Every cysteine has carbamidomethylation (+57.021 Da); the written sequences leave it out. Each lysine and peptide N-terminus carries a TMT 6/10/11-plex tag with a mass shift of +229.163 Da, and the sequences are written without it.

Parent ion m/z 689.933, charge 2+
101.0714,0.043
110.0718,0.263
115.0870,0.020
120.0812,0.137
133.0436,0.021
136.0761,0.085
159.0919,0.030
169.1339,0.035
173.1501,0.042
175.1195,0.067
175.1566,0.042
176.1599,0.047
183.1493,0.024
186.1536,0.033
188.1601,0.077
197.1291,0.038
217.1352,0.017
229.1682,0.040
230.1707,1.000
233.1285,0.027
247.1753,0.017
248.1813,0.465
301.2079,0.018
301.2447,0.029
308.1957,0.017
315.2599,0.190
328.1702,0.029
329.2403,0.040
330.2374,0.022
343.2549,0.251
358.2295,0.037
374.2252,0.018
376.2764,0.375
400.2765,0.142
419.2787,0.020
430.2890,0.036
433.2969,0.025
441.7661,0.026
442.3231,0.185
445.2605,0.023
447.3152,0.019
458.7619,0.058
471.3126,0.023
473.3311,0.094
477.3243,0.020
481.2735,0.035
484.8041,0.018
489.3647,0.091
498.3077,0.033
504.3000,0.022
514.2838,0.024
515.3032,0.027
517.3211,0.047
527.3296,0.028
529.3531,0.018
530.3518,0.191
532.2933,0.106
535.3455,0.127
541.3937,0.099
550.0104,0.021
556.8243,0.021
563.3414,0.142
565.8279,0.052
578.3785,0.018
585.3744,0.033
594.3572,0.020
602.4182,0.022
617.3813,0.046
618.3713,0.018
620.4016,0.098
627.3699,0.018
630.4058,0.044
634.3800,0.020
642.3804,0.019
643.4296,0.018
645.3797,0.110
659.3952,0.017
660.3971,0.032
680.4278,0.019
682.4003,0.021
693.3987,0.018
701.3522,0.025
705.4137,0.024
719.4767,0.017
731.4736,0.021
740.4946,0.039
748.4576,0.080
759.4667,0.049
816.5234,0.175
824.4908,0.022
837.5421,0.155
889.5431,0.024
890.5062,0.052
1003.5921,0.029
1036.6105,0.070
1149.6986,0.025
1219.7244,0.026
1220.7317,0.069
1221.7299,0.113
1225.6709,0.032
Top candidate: IGYPVMIK - 0.99
Elemental formula: C60[13C]8H113N11[15N]2O14S | Calculated monoisotopic mass: 1377.8460 Da | Backbone bonds with an ion: 7 of 7 | Neutral mass: 1377.851 Da | Residues the ladder does not order: none
Fragment ions: 230.1707 -> intact tag, 376.2764 -> y1, 343.2549 -> b1, 315.2599 -> a1, 816.5234 -> y5, 563.3414 -> b3, 400.2765 -> b2, 535.3455 -> a3, 620.4016 -> y3, 489.3647 -> y2, 136.0761 -> Y immonium, 1036.6105 -> y7, 890.5062 -> b6, 759.4667 -> b5, 660.3971 -> b4, 328.1702 -> PVM internal, 1003.5921 -> b7, 731.4736 -> a5, 642.3804 -> b4-H2O, 719.4767 -> y4

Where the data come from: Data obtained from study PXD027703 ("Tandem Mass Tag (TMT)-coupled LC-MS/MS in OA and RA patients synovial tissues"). Origin (species): Homo sapiens. Sample details: run type: fraction series; material: synovial tissue; mixed groups: rheumatoid arthritis pools and osteoarthritis pools; extract: high pH reversed-phase peptide fraction. Digested with trypsin. MS2 spectra: HCD, acquired on Q Exactive.